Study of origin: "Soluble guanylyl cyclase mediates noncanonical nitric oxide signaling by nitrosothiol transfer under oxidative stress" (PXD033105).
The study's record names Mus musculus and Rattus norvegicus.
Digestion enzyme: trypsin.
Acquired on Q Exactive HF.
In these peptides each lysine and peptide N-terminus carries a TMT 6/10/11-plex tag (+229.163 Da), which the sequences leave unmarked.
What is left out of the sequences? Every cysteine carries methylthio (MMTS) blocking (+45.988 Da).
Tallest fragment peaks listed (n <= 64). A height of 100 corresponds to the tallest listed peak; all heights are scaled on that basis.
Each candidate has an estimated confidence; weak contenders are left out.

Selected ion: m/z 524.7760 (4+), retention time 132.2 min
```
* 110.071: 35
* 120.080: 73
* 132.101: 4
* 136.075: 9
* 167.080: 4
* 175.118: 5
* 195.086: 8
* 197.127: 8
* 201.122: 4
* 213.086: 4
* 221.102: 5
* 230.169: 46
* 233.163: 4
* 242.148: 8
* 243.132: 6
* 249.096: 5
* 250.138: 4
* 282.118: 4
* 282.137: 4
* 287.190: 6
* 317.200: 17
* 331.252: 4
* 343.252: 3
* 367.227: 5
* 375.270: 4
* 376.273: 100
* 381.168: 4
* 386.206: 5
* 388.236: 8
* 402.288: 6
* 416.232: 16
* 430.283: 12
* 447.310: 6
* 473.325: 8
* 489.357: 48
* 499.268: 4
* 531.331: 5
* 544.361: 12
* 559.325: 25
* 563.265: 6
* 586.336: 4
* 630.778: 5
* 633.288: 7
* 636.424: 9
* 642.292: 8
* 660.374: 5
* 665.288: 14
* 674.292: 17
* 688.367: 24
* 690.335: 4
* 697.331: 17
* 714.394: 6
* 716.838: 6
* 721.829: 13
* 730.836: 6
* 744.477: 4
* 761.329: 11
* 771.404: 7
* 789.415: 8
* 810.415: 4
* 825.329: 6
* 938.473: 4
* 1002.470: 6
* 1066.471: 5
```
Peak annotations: imm. H at 110.071, imm. F at 120.080, int HG at 195.086, int SL at 201.122, whole tag at 230.169, int LQ at 242.148, int HGS at 282.118, b1 at 287.190, y1 at 376.273, a2 at 388.236, b2 at 416.232, y2 at 489.357, b3-CH4SO at 499.268, b3 at 563.265, b9 2+ at 630.778, y3 at 636.424, b10-H2O 2+ at 665.288, b10 2+ at 674.292, b11-H2O 2+ at 721.829, b11 2+ at 730.836, b5-CH4SO at 761.329, b5 at 825.329, b7-CH4SO at 1002.470, b7 at 1066.471
Best match: GEM(+15.99)M(+15.99)DLQHGSLFLK
Posterior probability: 99%
Modifications: oxidation on M3 and oxidation on M4
Calculated monoisotopic mass: 2095.0848 Da
Share of listed intensity explained: 62%
Cleavages seen: 10 of 13
Neutral mass: 2095.075 Da
Order not shown by the fragments: M4-D5, L6-Q7, H8-G9